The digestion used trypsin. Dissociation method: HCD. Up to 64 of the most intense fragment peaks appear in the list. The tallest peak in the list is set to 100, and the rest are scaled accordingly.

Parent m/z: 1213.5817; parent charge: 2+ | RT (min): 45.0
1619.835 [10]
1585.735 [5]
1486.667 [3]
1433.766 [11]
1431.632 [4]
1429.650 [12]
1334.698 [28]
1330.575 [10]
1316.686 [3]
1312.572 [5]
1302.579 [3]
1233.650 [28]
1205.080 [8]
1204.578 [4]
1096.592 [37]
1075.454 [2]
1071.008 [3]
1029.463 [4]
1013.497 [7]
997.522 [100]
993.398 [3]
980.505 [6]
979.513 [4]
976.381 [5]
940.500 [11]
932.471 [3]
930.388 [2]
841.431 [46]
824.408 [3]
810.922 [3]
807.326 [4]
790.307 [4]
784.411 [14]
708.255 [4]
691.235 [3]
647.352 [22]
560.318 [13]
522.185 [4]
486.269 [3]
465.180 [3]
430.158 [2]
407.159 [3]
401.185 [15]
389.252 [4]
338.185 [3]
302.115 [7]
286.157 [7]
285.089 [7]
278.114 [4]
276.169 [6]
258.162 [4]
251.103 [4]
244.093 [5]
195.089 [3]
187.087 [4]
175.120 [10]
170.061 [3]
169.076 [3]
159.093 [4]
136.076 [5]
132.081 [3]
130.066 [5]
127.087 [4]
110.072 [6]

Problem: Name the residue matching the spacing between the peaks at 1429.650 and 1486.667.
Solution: Peak-to-peak difference 57.017; matches glycine (G), residue mass 57.021.

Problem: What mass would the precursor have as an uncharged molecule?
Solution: 2425.149 Da, the result of (m/z minus 1.00728) times 2.

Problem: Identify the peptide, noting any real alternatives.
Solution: VWDYNEGEVTHVGVGHSGNITR
Assignment confidence: near certain, 99%

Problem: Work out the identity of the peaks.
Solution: 175.120 y1 | 276.169 y2 | 389.252 y3 | 560.318 y5 | 647.352 y6 | 784.411 y7 | 841.431 y8 | 940.500 y9 | 997.522 y10 | 1096.592 y11 | 1233.650 y12 | 1334.698 y13 | 1433.766 y14 | 1619.835 y16 | 1013.497 y19++ | 1071.008 y20++ | 286.157 b2 | 401.185 b3 | 993.398 b8 | 1330.575 b11 | 1429.650 b12 | 1486.667 b13 | 1585.735 b14 | 486.269 y4-NH3 | 824.408 y8-NH3 | 979.513 y10-H2O | 1316.686 y13-H2O | 790.307 b6-NH3 | 976.381 b8-NH3 | 1312.572 b11-H2O | 258.162 a2 | 1302.579 a11 | 1204.578 precursor-H2O++ | 1205.080 precursor-NH3++ | 195.089 internal GH | 244.093 internal NE | 278.114 internal YN | 302.115 internal WD | 338.185 internal VTH | 407.159 internal YNE | 430.158 internal NEGE | 465.180 internal WDY | 522.185 internal DYNE | 110.072 imm H | 136.076 imm Y | 159.093 imm W

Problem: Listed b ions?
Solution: b2, b3, b8, b11, b12, b13 and b14.

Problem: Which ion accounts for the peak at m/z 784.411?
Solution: That peak, m/z 784.411, is y7: the last 7 residues (HSGNITR), charge 1+.